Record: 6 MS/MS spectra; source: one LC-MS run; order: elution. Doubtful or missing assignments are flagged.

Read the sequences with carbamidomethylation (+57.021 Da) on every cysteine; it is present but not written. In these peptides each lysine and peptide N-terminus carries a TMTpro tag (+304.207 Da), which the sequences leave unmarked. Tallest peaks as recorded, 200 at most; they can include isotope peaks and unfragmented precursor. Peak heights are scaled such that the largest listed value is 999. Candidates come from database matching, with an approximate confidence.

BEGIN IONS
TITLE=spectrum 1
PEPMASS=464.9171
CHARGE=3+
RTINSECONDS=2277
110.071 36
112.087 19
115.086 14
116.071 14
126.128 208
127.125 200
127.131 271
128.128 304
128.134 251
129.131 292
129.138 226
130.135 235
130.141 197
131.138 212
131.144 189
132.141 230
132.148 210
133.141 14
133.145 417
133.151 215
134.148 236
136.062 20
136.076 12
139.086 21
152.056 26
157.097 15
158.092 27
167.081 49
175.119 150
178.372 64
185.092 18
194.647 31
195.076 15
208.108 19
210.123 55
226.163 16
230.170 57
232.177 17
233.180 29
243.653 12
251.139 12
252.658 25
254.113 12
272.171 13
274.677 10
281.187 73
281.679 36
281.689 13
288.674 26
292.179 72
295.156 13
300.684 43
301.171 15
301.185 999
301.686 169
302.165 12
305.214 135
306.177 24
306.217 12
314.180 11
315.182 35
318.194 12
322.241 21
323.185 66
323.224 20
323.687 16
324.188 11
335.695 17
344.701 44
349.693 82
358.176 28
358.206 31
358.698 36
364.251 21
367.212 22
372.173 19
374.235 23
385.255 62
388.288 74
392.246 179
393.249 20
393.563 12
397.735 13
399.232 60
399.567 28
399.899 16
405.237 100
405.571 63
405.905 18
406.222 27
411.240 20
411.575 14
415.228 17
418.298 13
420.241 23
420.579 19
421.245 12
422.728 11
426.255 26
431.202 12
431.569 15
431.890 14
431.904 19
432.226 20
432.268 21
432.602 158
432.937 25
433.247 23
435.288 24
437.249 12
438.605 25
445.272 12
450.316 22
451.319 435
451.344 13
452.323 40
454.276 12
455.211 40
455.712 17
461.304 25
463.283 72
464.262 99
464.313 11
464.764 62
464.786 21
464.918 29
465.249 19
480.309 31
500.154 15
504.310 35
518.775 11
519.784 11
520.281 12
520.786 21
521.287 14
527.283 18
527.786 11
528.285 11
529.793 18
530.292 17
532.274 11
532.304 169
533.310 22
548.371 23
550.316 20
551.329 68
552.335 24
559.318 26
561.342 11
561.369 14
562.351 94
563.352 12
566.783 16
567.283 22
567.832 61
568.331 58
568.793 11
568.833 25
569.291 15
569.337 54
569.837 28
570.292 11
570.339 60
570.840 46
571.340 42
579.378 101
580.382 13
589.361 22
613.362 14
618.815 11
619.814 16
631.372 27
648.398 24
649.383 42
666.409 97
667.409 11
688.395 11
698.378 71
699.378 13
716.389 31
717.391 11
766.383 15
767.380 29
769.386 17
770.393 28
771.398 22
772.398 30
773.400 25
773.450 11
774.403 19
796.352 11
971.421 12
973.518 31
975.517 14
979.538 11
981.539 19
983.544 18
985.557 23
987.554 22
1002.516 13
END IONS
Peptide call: SAS(+79.97)PSQK
Estimated probability: 98%
Identified fragments: 126.13 [reporter ion], 127.13 [reporter ion], 127.13 [reporter ion], 128.13 [reporter ion], 128.13 [reporter ion], 129.13 [reporter ion], 129.14 [reporter ion], 130.14 [reporter ion], 130.14 [reporter ion], 131.14 [reporter ion], 131.14 [reporter ion], 132.14 [reporter ion], 132.15 [reporter ion], 133.14 [reporter ion], 133.15 [reporter ion], 133.15 [reporter ion], 134.15 [reporter ion], 226.16 [y1 2+], 281.68 [y2-NH3 2+], 305.21 [intact tag], 306.22 [intact tag iso1], 364.25 [a1], 392.25 [b1], 393.25 [b1 iso1], 435.29 [a2], 445.27 [b2-H2O], 451.32 [y1], 452.32 [y1 iso1], 463.28 [b2], 464.92 [precursor 3+], 465.25 [precursor 3+ iso1], 532.30 [b3-H3PO4], 533.31 [b3-H3PO4 iso1], 561.37 [y2-H2O], 562.35 [y2-NH3], 563.35 [y2-NH3 iso1], 579.38 [y2], 580.38 [y2 iso1], 648.40 [y3-H2O], 649.38 [y3-NH3], 666.41 [y3], 667.41 [y3 iso1], 716.39 [b5-H3PO4], 717.39 [b5-H3PO4 iso1], 796.35 [b5-H2O]

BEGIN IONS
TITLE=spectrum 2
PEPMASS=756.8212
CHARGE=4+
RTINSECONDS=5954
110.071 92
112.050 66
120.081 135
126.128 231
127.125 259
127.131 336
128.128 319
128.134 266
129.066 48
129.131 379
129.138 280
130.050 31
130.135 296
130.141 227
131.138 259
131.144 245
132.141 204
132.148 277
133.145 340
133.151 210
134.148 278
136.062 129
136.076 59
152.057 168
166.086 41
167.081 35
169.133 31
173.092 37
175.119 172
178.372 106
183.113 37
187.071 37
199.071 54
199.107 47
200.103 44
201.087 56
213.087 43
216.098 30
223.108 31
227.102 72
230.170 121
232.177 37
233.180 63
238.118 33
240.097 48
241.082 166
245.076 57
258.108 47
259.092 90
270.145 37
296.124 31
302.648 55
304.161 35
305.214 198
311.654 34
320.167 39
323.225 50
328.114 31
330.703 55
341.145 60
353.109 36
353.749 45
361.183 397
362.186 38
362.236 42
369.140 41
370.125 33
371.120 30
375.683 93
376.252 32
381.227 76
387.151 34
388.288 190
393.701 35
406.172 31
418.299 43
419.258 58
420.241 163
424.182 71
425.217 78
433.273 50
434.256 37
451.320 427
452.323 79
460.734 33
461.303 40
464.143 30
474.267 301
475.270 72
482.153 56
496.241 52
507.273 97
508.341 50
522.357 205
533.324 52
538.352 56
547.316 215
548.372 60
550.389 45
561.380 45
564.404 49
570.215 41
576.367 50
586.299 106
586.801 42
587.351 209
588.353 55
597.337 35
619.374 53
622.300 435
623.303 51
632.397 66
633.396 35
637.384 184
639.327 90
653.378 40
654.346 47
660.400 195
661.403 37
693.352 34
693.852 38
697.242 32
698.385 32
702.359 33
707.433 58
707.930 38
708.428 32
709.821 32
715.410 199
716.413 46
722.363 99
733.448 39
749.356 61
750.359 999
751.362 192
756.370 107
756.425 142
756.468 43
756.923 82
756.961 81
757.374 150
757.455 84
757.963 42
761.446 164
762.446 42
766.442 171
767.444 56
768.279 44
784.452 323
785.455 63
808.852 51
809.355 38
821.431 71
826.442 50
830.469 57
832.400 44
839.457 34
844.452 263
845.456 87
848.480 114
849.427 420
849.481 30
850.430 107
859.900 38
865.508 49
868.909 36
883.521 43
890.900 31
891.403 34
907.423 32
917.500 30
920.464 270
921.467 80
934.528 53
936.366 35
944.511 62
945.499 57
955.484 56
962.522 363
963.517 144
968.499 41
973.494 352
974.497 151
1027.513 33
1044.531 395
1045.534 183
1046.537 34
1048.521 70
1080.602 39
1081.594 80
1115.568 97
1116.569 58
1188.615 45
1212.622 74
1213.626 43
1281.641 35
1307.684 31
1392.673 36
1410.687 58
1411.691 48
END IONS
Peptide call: DSDQVAQS(+79.97)DGEES(+79.97)PAAEEQLLGER
Estimated probability: 99%
Identified fragments: 126.13 [reporter ion], 127.13 [reporter ion], 127.13 [reporter ion], 128.13 [reporter ion], 128.13 [reporter ion], 129.13 [reporter ion], 129.14 [reporter ion], 130.14 [reporter ion], 130.14 [reporter ion], 131.14 [reporter ion], 131.14 [reporter ion], 132.14 [reporter ion], 132.15 [reporter ion], 133.15 [reporter ion], 133.15 [reporter ion], 134.15 [reporter ion], 173.09 [internal AE-CO], 175.12 [y1], 187.07 [internal GE], 200.10 [internal AQ], 201.09 [internal AE], 240.10 [internal EQ-H2O], 241.08 [internal EE-H2O], 258.11 [internal EQ], 259.09 [internal EE], 304.16 [y2], 305.21 [intact tag], 361.18 [y3], 362.19 [y3 iso1], 369.14 [internal EEQ-H2O], 387.15 [internal EEQ], 420.24 [b1], 474.27 [y4], 475.27 [y4 iso1], 507.27 [b2], 587.35 [y5], 588.35 [y5 iso1], 622.30 [b3], 623.30 [b3 iso1], 698.39 [y6-NH3], 715.41 [y6], 716.41 [y6 iso1], 722.36 [a4], 750.36 [b4], 751.36 [b4 iso1], 821.43 [a5], 826.44 [y7-H2O], 832.40 [b5-NH3], 844.45 [y7], 845.46 [y7 iso1], 849.43 [b5], 850.43 [b5 iso1], 920.46 [b6], 921.47 [b6 iso1], 955.48 [y8-H2O], 973.49 [y8], 974.50 [y8 iso1], 1027.51 [y9-NH3], 1044.53 [y9], 1045.53 [y9 iso1], 1046.54 [y9 iso2], 1048.52 [b7], 1115.57 [y10], 1116.57 [y10 iso1], 1212.62 [y11], 1213.63 [y11 iso1], 1281.64 [y12-H3PO4], 1410.69 [y13-H3PO4], 1411.69 [y13-H3PO4 iso1]

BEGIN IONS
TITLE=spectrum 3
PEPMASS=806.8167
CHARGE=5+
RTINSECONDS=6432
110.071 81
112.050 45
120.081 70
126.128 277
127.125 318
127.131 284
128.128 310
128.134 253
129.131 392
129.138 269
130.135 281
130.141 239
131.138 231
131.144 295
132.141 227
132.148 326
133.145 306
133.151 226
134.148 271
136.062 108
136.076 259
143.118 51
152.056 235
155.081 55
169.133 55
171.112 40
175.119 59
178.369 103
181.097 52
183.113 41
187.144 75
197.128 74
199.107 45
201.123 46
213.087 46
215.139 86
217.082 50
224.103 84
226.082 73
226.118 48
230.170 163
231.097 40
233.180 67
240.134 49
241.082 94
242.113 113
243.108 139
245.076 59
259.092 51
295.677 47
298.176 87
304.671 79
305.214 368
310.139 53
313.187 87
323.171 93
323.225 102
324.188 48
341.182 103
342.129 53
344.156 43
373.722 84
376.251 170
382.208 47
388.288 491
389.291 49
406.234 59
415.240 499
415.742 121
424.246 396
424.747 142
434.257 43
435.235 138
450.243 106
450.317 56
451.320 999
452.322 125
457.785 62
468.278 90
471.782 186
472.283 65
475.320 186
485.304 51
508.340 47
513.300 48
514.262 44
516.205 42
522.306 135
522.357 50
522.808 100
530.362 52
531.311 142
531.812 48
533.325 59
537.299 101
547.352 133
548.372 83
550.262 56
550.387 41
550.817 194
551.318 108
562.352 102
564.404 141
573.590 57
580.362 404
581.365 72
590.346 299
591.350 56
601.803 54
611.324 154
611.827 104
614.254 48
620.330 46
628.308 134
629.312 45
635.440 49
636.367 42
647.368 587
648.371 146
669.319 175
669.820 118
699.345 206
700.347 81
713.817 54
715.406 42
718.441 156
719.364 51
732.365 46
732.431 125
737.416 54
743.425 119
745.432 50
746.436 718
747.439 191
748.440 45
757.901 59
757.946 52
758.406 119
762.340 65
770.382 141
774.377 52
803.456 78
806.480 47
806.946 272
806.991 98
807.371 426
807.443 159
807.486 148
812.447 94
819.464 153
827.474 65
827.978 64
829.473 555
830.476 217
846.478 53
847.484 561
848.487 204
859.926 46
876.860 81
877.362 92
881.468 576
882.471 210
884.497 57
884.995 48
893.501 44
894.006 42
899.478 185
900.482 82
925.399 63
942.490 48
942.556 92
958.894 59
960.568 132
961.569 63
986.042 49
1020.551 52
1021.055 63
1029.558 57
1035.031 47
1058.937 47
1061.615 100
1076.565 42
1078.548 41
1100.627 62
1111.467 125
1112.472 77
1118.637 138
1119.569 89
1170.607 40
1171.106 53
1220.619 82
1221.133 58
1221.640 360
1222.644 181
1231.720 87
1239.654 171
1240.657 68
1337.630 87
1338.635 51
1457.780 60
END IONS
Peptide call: AVDGVTLTGINQTGDQSGQNKPGSVSS(+79.97)YEK
Estimated probability: 80%
Other contenders: AVDGVTLTGINQTGDQSGQNKPGSVS(+79.97)SYEK (15%)
Identified fragments for the first candidate: 126.13 [reporter ion], 127.13 [reporter ion], 127.13 [reporter ion], 128.13 [reporter ion], 128.13 [reporter ion], 129.13 [reporter ion], 129.14 [reporter ion], 130.14 [reporter ion], 130.14 [reporter ion], 131.14 [reporter ion], 131.14 [reporter ion], 132.14 [reporter ion], 132.15 [reporter ion], 133.15 [reporter ion], 133.15 [reporter ion], 134.15 [reporter ion], 136.08 [immonium Y], 143.12 [internal GI-CO], 155.08 [internal PG], 171.11 [internal GI], 183.11 [internal VT-H2O], 187.14 [internal TL-CO], 197.13 [internal TL-H2O], 201.12 [internal VT], 215.14 [internal TL], 224.10 [internal PGS-H2O], 242.11 [internal PGS], 243.11 [internal NQ], 305.21 [intact tag], 341.18 [internal PGSV], 344.16 [internal NQT], 376.25 [b1], 450.24 [y5-H3PO4 2+], 451.32 [y1], 452.32 [y1 iso1], 475.32 [b2], 530.36 [internal KP], 547.35 [internal NK], 562.35 [a3], 580.36 [y2], 581.37 [y2 iso1], 590.35 [b3], 591.35 [b3 iso1], 620.33 [y9-H3PO4 2+], 647.37 [b4], 648.37 [b4 iso1], 669.32 [y9 2+], 669.82 [y9 2+ iso1], 718.44 [a5], 719.36 [y14 3+], 732.43 [internal GQNK], 743.43 [y3], 746.44 [b5], 747.44 [b5 iso1], 748.44 [b5 iso2], 812.45 [y4-H3PO4], 829.47 [b6-H2O], 830.48 [b6-H2O iso1], 847.48 [b6], 848.49 [b6 iso1], 893.50 [y11-H3PO4 2+], 894.01 [y11-H3PO4 2+ iso1], 899.48 [y5-H3PO4], 900.48 [y5-H3PO4 iso1], 942.49 [y11 2+], 942.56 [b7-H2O], 960.57 [b7], 961.57 [b7 iso1], 986.04 [y13-H3PO4 2+], 1029.56 [y14-H3PO4 2+], 1035.03 [y13 2+], 1061.62 [b8], 1078.55 [y14 2+], 1100.63 [b9-H2O], 1118.64 [b9], 1231.72 [b10], 1239.65 [y9-H3PO4], 1240.66 [y9-H3PO4 iso1], 1337.63 [y9], 1338.64 [y9 iso1]

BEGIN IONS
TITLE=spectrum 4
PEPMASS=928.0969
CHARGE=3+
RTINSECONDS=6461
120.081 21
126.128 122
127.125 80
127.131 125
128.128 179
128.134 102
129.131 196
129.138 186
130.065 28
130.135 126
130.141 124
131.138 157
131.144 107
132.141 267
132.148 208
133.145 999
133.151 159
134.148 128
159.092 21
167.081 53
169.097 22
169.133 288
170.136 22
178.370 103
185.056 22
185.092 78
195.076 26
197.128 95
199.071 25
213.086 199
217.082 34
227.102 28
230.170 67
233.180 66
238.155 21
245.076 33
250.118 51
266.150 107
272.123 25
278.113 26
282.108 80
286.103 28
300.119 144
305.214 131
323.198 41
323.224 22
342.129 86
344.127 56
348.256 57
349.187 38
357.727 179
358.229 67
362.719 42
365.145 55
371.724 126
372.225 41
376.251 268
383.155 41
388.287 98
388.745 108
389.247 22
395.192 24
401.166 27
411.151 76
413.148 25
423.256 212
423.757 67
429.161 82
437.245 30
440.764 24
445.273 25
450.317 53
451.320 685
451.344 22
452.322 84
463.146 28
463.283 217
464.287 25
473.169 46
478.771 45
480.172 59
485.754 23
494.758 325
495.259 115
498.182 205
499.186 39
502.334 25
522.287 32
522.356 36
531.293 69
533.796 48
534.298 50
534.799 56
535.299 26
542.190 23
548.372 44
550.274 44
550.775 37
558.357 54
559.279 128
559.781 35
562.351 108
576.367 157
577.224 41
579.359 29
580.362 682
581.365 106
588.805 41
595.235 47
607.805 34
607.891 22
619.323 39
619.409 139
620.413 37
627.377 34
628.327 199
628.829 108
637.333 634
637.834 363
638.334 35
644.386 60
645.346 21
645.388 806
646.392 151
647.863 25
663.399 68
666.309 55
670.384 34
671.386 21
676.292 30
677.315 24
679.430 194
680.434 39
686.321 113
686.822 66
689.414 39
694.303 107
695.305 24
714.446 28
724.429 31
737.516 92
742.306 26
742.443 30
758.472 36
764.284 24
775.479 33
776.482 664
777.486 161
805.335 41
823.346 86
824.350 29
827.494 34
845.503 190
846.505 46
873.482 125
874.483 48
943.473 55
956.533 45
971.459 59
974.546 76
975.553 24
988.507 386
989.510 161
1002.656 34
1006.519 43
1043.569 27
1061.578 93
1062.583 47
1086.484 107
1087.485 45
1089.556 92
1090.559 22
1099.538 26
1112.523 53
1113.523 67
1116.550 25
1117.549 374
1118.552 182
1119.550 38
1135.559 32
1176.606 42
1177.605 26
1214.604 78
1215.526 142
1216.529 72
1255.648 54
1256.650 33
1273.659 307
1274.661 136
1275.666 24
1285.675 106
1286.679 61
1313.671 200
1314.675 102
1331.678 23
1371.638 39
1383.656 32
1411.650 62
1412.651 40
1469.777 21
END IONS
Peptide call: ASLS(+79.97)PMDEPVPDSES(+79.97)PVEK
Estimated probability: 99%
Identified fragments: 126.13 [reporter ion], 127.13 [reporter ion], 127.13 [reporter ion], 128.13 [reporter ion], 128.13 [reporter ion], 129.13 [reporter ion], 129.14 [reporter ion], 130.14 [reporter ion], 130.14 [reporter ion], 131.14 [reporter ion], 131.14 [reporter ion], 132.14 [reporter ion], 132.15 [reporter ion], 133.15 [reporter ion], 133.15 [reporter ion], 134.15 [reporter ion], 169.13 [internal PV-CO], 170.14 [internal PV-CO iso1], 185.09 [internal PD-CO], 197.13 [internal PV], 199.07 [internal SE-H2O], 213.09 [internal PD], 217.08 [internal SE], 227.10 [internal EP], 245.08 [internal DE], 282.11 [internal PDS-H2O], 300.12 [internal PDS], 305.21 [intact tag], 342.13 [internal DEP], 344.13 [internal PMD], 348.26 [a1], 376.25 [b1], 388.75 [y4 2+], 389.25 [y4 2+ iso1], 423.26 [y5-H3PO4 2+], 423.76 [y5-H3PO4 2+ iso1], 429.16 [internal PDSE], 445.27 [b2-H2O], 451.32 [y1], 452.32 [y1 iso1], 463.28 [b2], 464.29 [b2 iso1], 473.17 [internal PMDE], 531.29 [y7-H3PO4 2+], 548.37 [a3], 558.36 [b3-H2O], 562.35 [y2-H2O], 576.37 [b3], 580.36 [y2], 581.37 [y2 iso1], 588.81 [y8-H3PO4 2+], 637.33 [y9-H3PO4 2+], 637.83 [y9-H3PO4 2+ iso1], 638.33 [y9-H3PO4 2+ iso2], 645.39 [b4-H3PO4], 646.39 [b4-H3PO4 iso1], 677.32 [y9-H2O 2+], 679.43 [y3], 680.43 [y3 iso1], 686.32 [y9 2+], 686.82 [y9 2+ iso1], 742.44 [b5-H3PO4], 758.47 [y4-H2O], 776.48 [y4], 777.49 [y4 iso1], 845.50 [y5-H3PO4], 846.51 [y5-H3PO4 iso1], 873.48 [b6-H3PO4], 874.48 [b6-H3PO4 iso1], 943.47 [y5], 971.46 [b6], 974.55 [y6-H3PO4], 975.55 [y6-H3PO4 iso1], 988.51 [b7-H3PO4], 989.51 [b7-H3PO4 iso1], 1061.58 [y7-H3PO4], 1062.58 [y7-H3PO4 iso1], 1086.48 [b7], 1087.49 [b7 iso1], 1117.55 [b8-H3PO4], 1118.55 [b8-H3PO4 iso1], 1119.55 [b8-H3PO4 iso2], 1176.61 [y8-H3PO4], 1177.61 [y8-H3PO4 iso1], 1214.60 [b9-H3PO4], 1215.53 [b8], 1216.53 [b8 iso1], 1273.66 [y9-H3PO4], 1274.66 [y9-H3PO4 iso1], 1275.67 [y9-H3PO4 iso2], 1313.67 [b10-H3PO4], 1314.68 [b10-H3PO4 iso1], 1371.64 [y9], 1383.66 [a10], 1411.65 [b10], 1412.65 [b10 iso1], 1469.78 [y11-H3PO4]

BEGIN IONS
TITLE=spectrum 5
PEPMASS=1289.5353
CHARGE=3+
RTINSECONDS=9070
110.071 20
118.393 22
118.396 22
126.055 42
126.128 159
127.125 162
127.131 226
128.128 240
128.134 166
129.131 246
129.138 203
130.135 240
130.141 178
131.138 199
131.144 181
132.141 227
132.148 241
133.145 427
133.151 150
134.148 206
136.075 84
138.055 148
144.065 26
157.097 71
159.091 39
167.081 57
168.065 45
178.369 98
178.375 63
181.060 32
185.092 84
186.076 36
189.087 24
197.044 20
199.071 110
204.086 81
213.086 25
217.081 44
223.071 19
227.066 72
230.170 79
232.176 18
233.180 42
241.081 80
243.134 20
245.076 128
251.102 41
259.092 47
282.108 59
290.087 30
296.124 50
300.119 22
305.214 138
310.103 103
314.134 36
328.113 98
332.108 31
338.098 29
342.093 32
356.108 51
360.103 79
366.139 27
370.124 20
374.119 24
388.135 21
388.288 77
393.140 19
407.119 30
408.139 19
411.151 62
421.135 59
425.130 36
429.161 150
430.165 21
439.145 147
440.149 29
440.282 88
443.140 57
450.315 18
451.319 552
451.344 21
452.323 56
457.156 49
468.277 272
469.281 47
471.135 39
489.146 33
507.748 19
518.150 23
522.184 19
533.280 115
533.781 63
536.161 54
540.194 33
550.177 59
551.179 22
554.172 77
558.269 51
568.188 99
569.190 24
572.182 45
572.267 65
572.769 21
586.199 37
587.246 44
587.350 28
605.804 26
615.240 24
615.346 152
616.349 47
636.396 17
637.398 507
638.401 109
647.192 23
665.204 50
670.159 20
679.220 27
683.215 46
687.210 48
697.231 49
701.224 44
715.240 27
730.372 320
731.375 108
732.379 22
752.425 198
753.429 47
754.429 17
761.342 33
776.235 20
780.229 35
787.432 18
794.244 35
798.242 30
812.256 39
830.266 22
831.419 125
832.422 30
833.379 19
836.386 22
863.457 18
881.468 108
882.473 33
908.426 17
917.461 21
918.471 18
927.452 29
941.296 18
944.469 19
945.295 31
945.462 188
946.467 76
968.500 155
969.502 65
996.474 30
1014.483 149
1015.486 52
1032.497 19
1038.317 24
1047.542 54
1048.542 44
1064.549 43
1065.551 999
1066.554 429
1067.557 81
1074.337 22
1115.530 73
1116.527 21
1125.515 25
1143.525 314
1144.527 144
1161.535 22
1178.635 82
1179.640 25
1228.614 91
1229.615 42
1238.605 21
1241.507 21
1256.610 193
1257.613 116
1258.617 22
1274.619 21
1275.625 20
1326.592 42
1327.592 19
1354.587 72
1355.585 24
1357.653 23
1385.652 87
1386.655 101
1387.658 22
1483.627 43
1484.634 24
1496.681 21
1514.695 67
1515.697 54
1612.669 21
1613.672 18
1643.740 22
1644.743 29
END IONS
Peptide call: YFDTNS(+79.97)EIEEES(+79.97)EEDEDYIPSEDWK
Estimated probability: 50%
Other contenders: YFDTNS(+79.97)EIEEESEEDEDY(+79.97)IPSEDWK (45%)
Identified fragments for the first candidate: 126.13 [reporter ion], 127.13 [reporter ion], 127.13 [reporter ion], 128.13 [reporter ion], 128.13 [reporter ion], 129.13 [reporter ion], 129.14 [reporter ion], 130.14 [reporter ion], 130.14 [reporter ion], 131.14 [reporter ion], 131.14 [reporter ion], 132.14 [reporter ion], 132.15 [reporter ion], 133.15 [reporter ion], 133.15 [reporter ion], 134.15 [reporter ion], 136.08 [immonium Y], 157.10 [internal PS-CO], 159.09 [immonium W], 167.08 [internal PS-H2O], 185.09 [internal PS], 189.09 [internal DT-CO], 199.07 [internal DT-H2O], 217.08 [internal DT], 227.07 [internal ED-H2O], 241.08 [internal EE-H2O], 243.13 [internal EI], 245.08 [internal ED], 259.09 [internal EE], 296.12 [internal PSE-H2O], 305.21 [intact tag], 314.13 [internal PSE], 332.11 [internal SED], 342.09 [internal DED-H2O], 356.11 [internal EED-H2O], 360.10 [internal DED], 370.12 [internal EEE-H2O], 374.12 [internal EED], 388.14 [internal EEE], 408.14 [internal EDY], 429.16 [internal PSED], 430.17 [internal PSED iso1], 440.28 [a1], 451.32 [y1], 452.32 [y1 iso1], 468.28 [b1], 469.28 [b1 iso1], 489.15 [internal EDED], 533.28 [y6 2+], 533.78 [y6 2+ iso1], 587.35 [a2], 615.24 [internal PSEDW], 615.35 [b2], 616.35 [b2 iso1], 637.40 [y2], 638.40 [y2 iso1], 730.37 [b3], 731.38 [b3 iso1], 732.38 [b3 iso2], 752.43 [y3], 753.43 [y3 iso1], 754.43 [y3 iso2], 831.42 [b4], 832.42 [b4 iso1], 863.46 [y4-H2O], 881.47 [y4], 882.47 [y4 iso1], 917.46 [a5], 918.47 [a5 iso1], 927.45 [b5-H2O], 945.46 [b5], 946.47 [b5 iso1], 968.50 [y5], 969.50 [y5 iso1], 1014.48 [b6-H3PO4], 1015.49 [b6-H3PO4 iso1], 1047.54 [y6-H2O], 1048.54 [y6-H2O iso1], 1065.55 [y6], 1066.55 [y6 iso1], 1067.56 [y6 iso2], 1143.53 [b7-H3PO4], 1144.53 [b7-H3PO4 iso1], 1178.64 [y7], 1179.64 [y7 iso1], 1241.51 [b7], 1256.61 [b8-H3PO4], 1257.61 [b8-H3PO4 iso1], 1258.62 [b8-H3PO4 iso2], 1326.59 [a8], 1327.59 [a8 iso1], 1354.59 [b8], 1355.59 [b8 iso1], 1385.65 [b9-H3PO4], 1386.66 [b9-H3PO4 iso1], 1387.66 [b9-H3PO4 iso2], 1483.63 [b9], 1484.63 [b9 iso1], 1514.70 [b10-H3PO4], 1515.70 [b10-H3PO4 iso1], 1612.67 [b10], 1613.67 [b10 iso1], 1643.74 [b11-H3PO4], 1644.74 [b11-H3PO4 iso1]

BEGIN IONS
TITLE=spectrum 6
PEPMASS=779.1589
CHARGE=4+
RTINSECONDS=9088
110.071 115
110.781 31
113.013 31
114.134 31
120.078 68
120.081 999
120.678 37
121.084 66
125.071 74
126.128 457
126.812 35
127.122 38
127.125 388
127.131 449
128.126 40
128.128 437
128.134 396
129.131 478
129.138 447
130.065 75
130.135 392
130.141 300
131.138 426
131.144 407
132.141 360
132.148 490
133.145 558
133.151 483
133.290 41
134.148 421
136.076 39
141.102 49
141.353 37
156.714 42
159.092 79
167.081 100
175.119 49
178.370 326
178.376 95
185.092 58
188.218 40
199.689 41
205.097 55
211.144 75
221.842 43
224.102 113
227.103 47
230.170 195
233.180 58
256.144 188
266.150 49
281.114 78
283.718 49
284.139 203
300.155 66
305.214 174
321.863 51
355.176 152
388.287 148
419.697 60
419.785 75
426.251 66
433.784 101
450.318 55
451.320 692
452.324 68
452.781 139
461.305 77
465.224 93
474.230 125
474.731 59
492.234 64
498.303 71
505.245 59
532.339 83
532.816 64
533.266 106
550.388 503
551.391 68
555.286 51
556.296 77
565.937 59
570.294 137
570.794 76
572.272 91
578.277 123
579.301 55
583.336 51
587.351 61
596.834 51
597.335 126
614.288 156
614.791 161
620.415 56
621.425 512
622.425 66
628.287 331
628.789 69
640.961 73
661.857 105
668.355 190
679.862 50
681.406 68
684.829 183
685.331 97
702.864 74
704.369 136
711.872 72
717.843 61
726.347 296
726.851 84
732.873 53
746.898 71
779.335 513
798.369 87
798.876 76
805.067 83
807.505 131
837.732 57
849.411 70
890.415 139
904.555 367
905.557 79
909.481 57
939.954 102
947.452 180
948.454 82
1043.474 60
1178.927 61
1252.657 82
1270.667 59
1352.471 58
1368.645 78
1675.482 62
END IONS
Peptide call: FHDSSS(+79.97)PLLTSGPSVAELPWAVK
Estimated probability: 55%
Other contenders: FHDSS(+79.97)SPLLTSGPSVAELPWAVK (20%); FHDS(+79.97)SSPLLTSGPSVAELPWAVK (10%)
Identified fragments for the first candidate: 110.07 [immonium H], 120.08 [immonium F], 121.08 [immonium F iso1], 126.13 [reporter ion], 127.12 [reporter ion], 127.13 [reporter ion], 127.13 [reporter ion], 128.13 [reporter ion], 128.13 [reporter ion], 128.13 [reporter ion], 129.13 [reporter ion], 129.14 [reporter ion], 130.14 [reporter ion], 130.14 [reporter ion], 131.14 [reporter ion], 131.14 [reporter ion], 132.14 [reporter ion], 132.15 [reporter ion], 133.15 [reporter ion], 133.15 [reporter ion], 134.15 [reporter ion], 159.09 [immonium W], 167.08 [internal PS-H2O], 185.09 [internal PS], 211.14 [internal PL], 256.14 [internal PW-CO], 284.14 [internal PW], 300.16 [internal VAE], 305.21 [intact tag], 355.18 [internal PWA], 451.32 [y1], 452.32 [y1 iso1], 452.78 [y5 2+], 474.23 [b6-H3PO4 2+], 474.73 [b6-H3PO4 2+ iso1], 550.39 [y2], 551.39 [y2 iso1], 579.30 [b8-H3PO4 2+], 621.43 [y3], 622.43 [y3 iso1], 628.29 [b8 2+], 628.79 [b8 2+ iso1], 684.83 [b9 2+], 685.33 [b9 2+ iso1], 704.37 [b3], 726.35 [b10-H2O 2+], 726.85 [b10-H2O 2+ iso1], 798.37 [b12-H2O 2+], 798.88 [b12-H2O 2+ iso1], 807.51 [y4], 890.42 [b14-H2O 2+], 904.56 [y5], 905.56 [y5 iso1], 939.95 [b15-H2O 2+], 947.45 [b6-H3PO4], 948.45 [b6-H3PO4 iso1], 1270.67 [b9-H3PO4], 1368.65 [b9]

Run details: Species: Mus musculus. Conditions of this sample: material: pancreas tissue; extract: phosphopeptide enrichment (Fe-NTA). Protease: trypsin. Note that the data were acquired on Orbitrap Fusion Lumos with HCD fragmentation.